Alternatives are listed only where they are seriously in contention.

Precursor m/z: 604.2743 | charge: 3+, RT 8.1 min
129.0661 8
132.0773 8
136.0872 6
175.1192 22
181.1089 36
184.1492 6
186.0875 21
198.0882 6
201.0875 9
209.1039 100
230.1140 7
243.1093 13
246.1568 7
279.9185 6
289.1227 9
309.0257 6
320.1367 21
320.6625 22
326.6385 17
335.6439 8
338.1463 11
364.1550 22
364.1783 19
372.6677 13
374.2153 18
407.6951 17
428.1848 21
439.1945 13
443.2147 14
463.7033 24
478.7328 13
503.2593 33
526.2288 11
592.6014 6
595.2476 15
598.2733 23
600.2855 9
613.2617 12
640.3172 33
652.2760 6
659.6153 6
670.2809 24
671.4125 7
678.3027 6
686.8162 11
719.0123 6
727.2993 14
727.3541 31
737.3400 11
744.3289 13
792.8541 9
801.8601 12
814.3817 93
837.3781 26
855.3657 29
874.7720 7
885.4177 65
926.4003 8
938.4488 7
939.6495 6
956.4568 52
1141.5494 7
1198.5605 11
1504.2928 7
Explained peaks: 175.1192 -> y1; 181.1089 -> a2; 186.0875 -> int. GQ; 201.0875 -> int. AE; 209.1039 -> b2; 230.1140 -> int. AAS; 243.1093 -> int. GGQ; 246.1568 -> y2; 320.1367 -> b3-H2O; 320.6625 -> y5++; 326.6385 -> b7-H2O++; 335.6439 -> b7++; 338.1463 -> b3; 364.1550 -> b8++; 364.1783 -> y6++; 374.2153 -> y3; 407.6951 -> y7++; 428.1848 -> b9++; 439.1945 -> b4; 443.2147 -> y8++; 463.7033 -> b10++; 478.7328 -> y9++; 503.2593 -> y4; 526.2288 -> b5; 595.2476 -> b6-H2O; 598.2733 -> precursor-H2O+++; 613.2617 -> b6; 640.3172 -> y5; 652.2760 -> b7-H2O; 670.2809 -> b7; 678.3027 -> y14-NH3++; 686.8162 -> y14++; 727.2993 -> b8; 727.3541 -> y6; 737.3400 -> y15++; 792.8541 -> y16-H2O++; 801.8601 -> y16++; 814.3817 -> y7; 837.3781 -> y17++; 855.3657 -> b9; 885.4177 -> y8; 926.4003 -> b10; 938.4488 -> y9-H2O; 956.4568 -> y9; 1198.5605 -> y12
Leading candidate: HAETSSGGQAASSHEQAR
Assignment confidence: 99%
Precursor error: +1.1 ppm; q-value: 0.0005; From protein: Filaggrin (FLG, P20930); Species: Homo sapiens; Order not fixed by the main ion series: none

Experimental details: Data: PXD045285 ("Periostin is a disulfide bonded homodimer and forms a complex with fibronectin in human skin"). Organism of origin: Homo sapiens. Conditions of this sample: material: skin; fraction: lower gel band. Cleaved with trypsin. Instrument: Orbitrap Eclipse, HCD.